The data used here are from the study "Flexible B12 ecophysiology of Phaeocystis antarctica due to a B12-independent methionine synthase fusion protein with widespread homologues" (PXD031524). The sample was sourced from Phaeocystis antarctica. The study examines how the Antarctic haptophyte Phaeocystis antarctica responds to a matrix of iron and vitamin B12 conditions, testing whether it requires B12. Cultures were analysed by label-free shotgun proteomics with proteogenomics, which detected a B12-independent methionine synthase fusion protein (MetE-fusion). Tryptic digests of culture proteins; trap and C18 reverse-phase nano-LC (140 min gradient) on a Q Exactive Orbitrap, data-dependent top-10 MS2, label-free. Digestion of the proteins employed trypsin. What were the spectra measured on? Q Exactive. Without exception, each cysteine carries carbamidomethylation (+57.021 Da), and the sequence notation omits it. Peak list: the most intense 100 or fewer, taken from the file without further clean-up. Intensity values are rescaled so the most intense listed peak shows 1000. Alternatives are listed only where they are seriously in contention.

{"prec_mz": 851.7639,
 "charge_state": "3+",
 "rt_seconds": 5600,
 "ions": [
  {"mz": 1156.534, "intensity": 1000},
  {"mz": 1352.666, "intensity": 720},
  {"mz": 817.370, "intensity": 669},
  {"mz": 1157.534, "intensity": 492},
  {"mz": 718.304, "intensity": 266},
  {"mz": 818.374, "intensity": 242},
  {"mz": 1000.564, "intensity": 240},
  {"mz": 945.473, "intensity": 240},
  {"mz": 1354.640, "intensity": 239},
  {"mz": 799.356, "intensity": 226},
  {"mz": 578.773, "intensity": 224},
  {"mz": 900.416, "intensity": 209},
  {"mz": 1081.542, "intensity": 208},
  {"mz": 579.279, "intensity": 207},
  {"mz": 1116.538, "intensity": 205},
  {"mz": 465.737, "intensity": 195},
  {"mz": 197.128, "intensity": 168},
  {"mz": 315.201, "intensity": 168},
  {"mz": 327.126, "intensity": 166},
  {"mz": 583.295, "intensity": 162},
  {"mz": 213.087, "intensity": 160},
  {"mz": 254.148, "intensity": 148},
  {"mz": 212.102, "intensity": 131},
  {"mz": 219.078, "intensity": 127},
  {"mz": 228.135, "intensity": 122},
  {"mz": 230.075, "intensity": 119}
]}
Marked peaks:
315.201: y3+ +PAK
1156.534: y11+
578.773: y11++
1352.666: y13+ +PV
219.078: b2+ +M[+15.9949]A
718.304: b6+
817.370: b7+ +V
799.356: b7-H2O+
197.128: PV internal
213.087: PD internal
228.135: QV internal
579.279: y11++ iso1
818.374: b7+ iso1
1157.534: y11+ iso1
Potential peptides:
1. M[+15.9949]AELEQVLGTLPVPDATAEEQPAK [90%]
Modifications: oxidation on M1; Calculated monoisotopic mass: 2552.2680 Da; Mass error: +0.7 ppm; Bonds covered: 6 of 23; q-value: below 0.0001; Protein: glutamate--tRNA ligase (PANT1444_LOCUS14954, A0A7S0EZM0); Position in protein: 515-538; Protein's organism: Phaeocystis antarctica; Residues whose order the peaks leave open: M1-A2, E3-Q6, L8-L11, P12-V13, P14-Q21, P22-K24